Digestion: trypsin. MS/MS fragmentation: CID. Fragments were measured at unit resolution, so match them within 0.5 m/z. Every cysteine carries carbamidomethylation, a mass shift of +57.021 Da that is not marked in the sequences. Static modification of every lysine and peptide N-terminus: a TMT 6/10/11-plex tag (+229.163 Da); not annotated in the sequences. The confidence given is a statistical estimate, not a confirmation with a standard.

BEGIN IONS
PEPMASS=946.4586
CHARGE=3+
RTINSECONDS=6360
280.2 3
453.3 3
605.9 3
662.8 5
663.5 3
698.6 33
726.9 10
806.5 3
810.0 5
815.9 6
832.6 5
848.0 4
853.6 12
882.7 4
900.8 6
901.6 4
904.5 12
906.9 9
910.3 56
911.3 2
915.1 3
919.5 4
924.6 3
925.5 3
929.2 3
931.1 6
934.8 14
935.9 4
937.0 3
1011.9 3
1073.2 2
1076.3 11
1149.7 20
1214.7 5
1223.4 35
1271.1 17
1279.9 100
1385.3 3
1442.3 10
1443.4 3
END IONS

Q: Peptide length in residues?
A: 25 residues in total.

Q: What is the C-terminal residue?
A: Threonine, symbol T.

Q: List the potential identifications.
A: {"HTGPGILSM[+15.9949]ANAGPNTNGSQFFICT": "98%"}

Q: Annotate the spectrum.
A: 1279.9 (b23 2+), 1223.4 (b22 2+), 698.6 (b12 2+), 1149.7 (b21 2+), 1271.1 (b23-NH3 2+ or b23-H2O 2+), 1076.3 (b20 2+), 726.9 (b13 2+), 931.1 (b17-H2O 2+), 662.8 (b11 2+), 832.6 (b15 2+), 453.3 (b7 2+), 605.9 (b10 2+), 1011.9 (b19 2+), 280.2 (y2)

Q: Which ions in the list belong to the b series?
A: b7, b10, b11, b12, b13, b15, b19, b20, b21, b22 and b23.

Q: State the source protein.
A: Peptidyl-prolyl cis-trans isomerase A (PPIA, P62937, Homo sapiens), residues 92 to 116 (shared; other genes: 1).